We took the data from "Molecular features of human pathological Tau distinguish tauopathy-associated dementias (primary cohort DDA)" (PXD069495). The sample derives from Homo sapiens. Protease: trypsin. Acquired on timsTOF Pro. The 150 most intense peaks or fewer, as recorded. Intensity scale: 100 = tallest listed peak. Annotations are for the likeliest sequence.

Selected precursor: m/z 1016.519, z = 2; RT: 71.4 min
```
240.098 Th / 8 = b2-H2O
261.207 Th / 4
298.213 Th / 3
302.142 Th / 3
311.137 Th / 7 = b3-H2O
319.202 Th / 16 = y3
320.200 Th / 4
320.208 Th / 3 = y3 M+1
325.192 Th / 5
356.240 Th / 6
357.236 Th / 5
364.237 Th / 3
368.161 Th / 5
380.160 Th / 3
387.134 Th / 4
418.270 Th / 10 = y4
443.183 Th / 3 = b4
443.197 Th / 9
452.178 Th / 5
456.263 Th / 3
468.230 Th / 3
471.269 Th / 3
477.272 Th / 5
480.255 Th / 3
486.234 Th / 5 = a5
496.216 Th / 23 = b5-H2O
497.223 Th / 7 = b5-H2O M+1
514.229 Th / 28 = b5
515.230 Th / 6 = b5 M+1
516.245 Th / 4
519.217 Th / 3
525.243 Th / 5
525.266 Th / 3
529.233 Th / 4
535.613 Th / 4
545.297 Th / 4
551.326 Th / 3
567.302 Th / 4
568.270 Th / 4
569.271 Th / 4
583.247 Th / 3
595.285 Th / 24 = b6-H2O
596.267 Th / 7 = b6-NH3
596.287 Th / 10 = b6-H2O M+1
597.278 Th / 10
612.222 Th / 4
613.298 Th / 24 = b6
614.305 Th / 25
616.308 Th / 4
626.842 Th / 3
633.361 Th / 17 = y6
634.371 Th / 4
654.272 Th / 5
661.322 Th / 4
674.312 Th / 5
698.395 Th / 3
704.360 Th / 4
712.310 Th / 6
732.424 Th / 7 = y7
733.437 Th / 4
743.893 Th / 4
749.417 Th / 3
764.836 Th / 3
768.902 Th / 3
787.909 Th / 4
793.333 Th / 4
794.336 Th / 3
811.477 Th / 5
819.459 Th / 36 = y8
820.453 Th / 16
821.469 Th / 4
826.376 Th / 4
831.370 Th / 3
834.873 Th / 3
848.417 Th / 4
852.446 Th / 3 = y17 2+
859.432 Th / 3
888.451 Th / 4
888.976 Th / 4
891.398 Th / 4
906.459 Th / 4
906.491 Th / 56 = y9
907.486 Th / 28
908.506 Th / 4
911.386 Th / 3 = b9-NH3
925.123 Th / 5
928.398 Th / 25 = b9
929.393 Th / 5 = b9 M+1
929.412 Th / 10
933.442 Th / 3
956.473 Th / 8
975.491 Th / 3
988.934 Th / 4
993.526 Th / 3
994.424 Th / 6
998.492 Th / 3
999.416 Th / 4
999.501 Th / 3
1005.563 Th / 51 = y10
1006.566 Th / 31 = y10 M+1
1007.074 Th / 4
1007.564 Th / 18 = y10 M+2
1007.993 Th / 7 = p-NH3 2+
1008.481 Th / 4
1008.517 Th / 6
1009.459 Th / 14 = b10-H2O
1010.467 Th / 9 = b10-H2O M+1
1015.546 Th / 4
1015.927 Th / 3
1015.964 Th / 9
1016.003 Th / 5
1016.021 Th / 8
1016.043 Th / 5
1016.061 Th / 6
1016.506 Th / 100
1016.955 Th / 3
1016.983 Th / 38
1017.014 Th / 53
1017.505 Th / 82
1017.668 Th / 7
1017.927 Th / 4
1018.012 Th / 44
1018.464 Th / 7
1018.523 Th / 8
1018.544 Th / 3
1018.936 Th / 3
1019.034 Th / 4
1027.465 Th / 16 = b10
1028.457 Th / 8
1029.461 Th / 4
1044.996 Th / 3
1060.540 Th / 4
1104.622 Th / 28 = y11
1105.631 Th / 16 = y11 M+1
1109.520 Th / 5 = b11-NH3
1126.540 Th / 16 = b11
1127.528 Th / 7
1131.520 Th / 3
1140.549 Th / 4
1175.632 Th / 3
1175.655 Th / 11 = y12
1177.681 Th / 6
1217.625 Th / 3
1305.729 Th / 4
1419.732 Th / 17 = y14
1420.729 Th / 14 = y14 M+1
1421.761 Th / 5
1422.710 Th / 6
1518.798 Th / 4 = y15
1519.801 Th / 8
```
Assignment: EQANAVS(fo)EAVVSSVNTVATK - 0.90
Matched intensity: 41% | Bonds covered: 13 of 19 | Protein match: Gamma-synuclein (SNCG, O76070) | Taxon: Homo sapiens | Observed mass: 2031.023 Da